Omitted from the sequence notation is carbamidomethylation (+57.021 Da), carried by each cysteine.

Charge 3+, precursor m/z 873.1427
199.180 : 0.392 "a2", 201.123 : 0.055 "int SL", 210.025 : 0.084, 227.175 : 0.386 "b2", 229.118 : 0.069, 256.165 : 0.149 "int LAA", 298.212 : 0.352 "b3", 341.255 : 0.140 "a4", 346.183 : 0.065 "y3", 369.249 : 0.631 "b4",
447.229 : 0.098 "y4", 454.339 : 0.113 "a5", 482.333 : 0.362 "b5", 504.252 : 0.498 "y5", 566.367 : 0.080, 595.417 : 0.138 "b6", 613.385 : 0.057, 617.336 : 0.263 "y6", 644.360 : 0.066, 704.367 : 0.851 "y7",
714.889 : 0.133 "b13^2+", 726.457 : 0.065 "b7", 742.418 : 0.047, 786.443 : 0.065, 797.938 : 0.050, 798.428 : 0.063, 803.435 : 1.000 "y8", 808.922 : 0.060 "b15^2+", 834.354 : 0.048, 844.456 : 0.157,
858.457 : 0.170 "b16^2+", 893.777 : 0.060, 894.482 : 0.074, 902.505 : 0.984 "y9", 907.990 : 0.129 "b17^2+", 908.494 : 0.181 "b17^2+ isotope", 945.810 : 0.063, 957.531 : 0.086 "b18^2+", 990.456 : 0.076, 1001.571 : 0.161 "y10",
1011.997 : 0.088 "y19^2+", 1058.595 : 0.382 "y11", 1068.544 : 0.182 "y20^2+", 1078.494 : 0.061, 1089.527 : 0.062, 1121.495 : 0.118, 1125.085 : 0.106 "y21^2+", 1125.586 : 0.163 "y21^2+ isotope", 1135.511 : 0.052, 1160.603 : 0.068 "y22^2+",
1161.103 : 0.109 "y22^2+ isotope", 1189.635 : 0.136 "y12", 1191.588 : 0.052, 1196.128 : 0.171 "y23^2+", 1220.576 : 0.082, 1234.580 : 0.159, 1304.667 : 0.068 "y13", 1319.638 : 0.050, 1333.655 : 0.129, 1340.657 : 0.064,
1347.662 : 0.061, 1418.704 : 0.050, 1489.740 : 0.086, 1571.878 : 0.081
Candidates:
- ILAAIIMKKDSEDMGVVVSLGTGNR: very high
Matched intensity: 80%; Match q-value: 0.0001; Protein match: Double-stranded RNA-specific adenosine deaminase (ADAR, P55265); Protein positions: 868-892; Species: Homo sapiens; Order taken from the database: K8-E12, G23-R25

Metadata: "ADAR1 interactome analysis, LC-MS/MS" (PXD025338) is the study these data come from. The origin of the sample is Homo sapiens. Recorded for this sample: strain: HEK-293T; material: cells. Digestion enzyme: trypsin. Measured on Q Exactive (HCD).